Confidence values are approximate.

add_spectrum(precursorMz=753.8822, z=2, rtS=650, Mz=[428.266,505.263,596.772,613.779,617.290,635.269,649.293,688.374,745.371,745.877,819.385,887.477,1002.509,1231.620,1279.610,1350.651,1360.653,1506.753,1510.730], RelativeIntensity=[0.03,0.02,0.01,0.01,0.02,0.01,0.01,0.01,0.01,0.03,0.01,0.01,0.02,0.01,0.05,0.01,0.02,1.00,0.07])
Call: RSLAPYAQDTQEK, 90%
Modified residues: none
Elemental formula: C64H103N19O23
Calculated monoisotopic mass: 1505.7474 Da
Intensity explained: 84%
Protein match: Apolipoprotein A-IV (APOA4, P06727)
Position in protein: 221-233
Organism: Homo sapiens
Measured neutral mass: 1505.750 Da
Assignments: 428.266: b4 | 505.263: y4 | 688.374: b6 | 745.371: prec-NH3++ | 819.385: y7 | 887.477: b8 | 1002.509: b9 | 1231.620: b11 | 1350.651: y12 | 1360.653: b12 | 1506.753: prec

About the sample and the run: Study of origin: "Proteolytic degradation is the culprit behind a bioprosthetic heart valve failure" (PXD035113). The origin of the sample is Homo sapiens. The proteins had been digested by trypsin. Instrument: maXis.